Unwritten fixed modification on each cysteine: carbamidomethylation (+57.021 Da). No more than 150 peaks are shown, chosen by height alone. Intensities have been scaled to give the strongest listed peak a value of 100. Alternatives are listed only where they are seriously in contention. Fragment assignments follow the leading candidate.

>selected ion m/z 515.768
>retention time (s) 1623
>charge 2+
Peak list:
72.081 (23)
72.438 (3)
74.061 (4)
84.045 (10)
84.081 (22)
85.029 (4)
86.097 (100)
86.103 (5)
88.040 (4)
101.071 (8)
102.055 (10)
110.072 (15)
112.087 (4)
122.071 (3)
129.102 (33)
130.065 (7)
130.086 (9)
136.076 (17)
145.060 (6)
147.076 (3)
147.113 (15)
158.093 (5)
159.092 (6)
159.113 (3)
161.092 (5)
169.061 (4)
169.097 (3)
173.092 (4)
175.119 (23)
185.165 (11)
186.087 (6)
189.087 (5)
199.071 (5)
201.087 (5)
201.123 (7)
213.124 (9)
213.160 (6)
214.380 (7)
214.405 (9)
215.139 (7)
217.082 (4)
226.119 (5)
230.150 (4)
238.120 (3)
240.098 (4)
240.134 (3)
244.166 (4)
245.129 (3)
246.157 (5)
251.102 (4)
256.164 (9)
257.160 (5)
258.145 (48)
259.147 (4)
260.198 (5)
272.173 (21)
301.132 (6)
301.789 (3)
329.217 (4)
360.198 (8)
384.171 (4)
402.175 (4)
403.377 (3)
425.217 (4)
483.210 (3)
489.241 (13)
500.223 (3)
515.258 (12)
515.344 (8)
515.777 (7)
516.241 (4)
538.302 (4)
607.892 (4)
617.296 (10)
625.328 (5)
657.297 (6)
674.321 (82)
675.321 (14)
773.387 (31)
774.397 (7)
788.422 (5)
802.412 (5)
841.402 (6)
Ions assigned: y1 (175.119); y2 (246.157); y3 (360.198); y4 (489.241); y5 (617.296); y6 (674.321); y7 (773.387); b2 (145.060); b3 (258.145); y1-NH3 (158.093); y6-NH3 (657.297); b3-H2O (240.134); a3 (230.150); int(LV-CO) (185.165); int(GQ) (186.087); int(LV) (213.160); immonium V (72.081); immonium E-H2O (84.045); immonium L/I (86.097); immonium Q (101.071); immonium E (102.055); immonium R-NH3 (112.087); b3 iso1 (259.147); y6 iso1 (675.321); y7 iso1 (774.397)
Best match: SGLVGQENAR - 0.99
Calculated monoisotopic mass: 1029.5203 Da
Intensity explained: 54%
Bonds covered: 8 of 9
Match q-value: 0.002
Observed mass: 1029.521 Da
Residues the ladder does not order: S1-G2

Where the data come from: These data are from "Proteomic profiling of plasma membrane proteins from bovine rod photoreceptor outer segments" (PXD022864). The study covers Bos taurus and Mus musculus. Recorded for this sample: material: retina serial section; section number: 6. The digestion used trypsin. Fragmentation was carried out by HCD, with Q Exactive HF as the instrument.